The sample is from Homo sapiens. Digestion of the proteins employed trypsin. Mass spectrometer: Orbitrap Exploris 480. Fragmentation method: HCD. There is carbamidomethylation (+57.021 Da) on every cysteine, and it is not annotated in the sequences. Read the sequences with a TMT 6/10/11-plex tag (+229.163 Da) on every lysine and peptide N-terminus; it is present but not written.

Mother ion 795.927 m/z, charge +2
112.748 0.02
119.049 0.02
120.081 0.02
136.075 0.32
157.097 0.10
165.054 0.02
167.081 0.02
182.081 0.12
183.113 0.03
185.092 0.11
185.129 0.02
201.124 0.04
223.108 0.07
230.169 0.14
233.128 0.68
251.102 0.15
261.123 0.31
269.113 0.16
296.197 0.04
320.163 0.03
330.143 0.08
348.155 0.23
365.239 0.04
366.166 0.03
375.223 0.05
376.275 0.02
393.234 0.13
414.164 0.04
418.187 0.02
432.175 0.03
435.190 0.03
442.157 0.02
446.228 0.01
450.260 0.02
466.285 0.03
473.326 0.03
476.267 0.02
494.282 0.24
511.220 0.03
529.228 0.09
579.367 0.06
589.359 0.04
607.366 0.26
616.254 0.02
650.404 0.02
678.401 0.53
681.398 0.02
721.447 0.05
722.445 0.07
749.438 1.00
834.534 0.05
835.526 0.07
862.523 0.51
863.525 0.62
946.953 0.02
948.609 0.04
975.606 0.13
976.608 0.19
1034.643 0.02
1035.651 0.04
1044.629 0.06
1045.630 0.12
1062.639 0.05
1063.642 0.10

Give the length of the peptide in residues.
Peptide length = 12 residues.

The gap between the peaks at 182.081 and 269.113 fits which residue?
The gap equals 87.032 and corresponds to serine (S), which has a residue mass of 87.032.

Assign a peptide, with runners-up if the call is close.
YTIAALLSPYSY [90%]

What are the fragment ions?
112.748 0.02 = none
119.049 0.02 = none
120.081 0.02 = none
136.075 0.32 = immonium Y
157.097 0.10 = int(SP-CO)
165.054 0.02 = none
167.081 0.02 = int(SP-H2O)
182.081 0.12 = y1
183.113 0.03 = int(LS-H2O)
185.092 0.11 = int(SP)
185.129 0.02 = int(IA)
201.124 0.04 = int(LS)
223.108 0.07 = none
230.169 0.14 = intact tag
233.128 0.68 = int(PY-CO)
251.102 0.15 = y2-H2O
261.123 0.31 = int(PY)
269.113 0.16 = y2
296.197 0.04 = none
320.163 0.03 = none
330.143 0.08 = int(SPY-H2O)
348.155 0.23 = int(SPY)
365.239 0.04 = a1
366.166 0.03 = none
375.223 0.05 = none
376.275 0.02 = none
393.234 0.13 = b1
414.164 0.04 = y3-H2O
418.187 0.02 = none
432.175 0.03 = y3
435.190 0.03 = int(SPYS)
442.157 0.02 = none
446.228 0.01 = none
450.260 0.02 = none
466.285 0.03 = a2
473.326 0.03 = none
476.267 0.02 = b2-H2O
494.282 0.24 = b2
511.220 0.03 = y4-H2O
529.228 0.09 = y4
579.367 0.06 = a3
589.359 0.04 = b3-H2O
607.366 0.26 = b3
616.254 0.02 = y5
650.404 0.02 = a4
678.401 0.53 = b4
681.398 0.02 = none
721.447 0.05 = a5
722.445 0.07 = none
749.438 1.00 = b5
834.534 0.05 = none
835.526 0.07 = none
862.523 0.51 = b6
863.525 0.62 = none
946.953 0.02 = none
948.609 0.04 = none
975.606 0.13 = b7
976.608 0.19 = none
1034.643 0.02 = a8
1035.651 0.04 = none
1044.629 0.06 = b8-H2O
1045.630 0.12 = none
1062.639 0.05 = b8
1063.642 0.10 = none

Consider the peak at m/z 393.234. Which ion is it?
Peak m/z 393.234 -> b1: the first residue (Y), charge 1+.